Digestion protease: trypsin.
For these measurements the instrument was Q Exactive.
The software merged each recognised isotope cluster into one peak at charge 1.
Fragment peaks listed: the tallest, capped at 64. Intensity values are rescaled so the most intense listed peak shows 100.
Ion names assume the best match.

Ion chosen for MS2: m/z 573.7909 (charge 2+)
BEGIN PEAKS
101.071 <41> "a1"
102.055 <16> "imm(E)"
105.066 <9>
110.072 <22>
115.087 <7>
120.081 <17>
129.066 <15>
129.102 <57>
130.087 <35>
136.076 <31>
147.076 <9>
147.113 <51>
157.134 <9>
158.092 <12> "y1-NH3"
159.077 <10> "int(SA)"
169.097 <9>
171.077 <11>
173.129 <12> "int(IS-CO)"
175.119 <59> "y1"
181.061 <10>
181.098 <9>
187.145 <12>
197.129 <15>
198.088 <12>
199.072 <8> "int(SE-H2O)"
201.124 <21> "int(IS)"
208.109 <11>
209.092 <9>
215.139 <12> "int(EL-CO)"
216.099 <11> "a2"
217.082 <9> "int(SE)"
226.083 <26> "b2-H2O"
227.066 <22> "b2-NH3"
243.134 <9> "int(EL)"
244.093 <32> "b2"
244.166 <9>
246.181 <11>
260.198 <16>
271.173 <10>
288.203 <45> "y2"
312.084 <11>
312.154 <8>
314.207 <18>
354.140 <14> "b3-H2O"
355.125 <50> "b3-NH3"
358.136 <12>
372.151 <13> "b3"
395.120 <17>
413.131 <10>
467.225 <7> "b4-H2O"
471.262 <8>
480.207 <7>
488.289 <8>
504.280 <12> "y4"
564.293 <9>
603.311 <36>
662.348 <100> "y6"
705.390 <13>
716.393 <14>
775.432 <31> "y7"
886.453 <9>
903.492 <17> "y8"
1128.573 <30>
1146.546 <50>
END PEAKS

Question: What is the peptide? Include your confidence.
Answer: {"QDQISASELR": "very high, 99%"}

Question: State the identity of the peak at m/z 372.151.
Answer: The identity of the m/z 372.151 peak is b3: the first 3 residues (QDQ), charge 1+.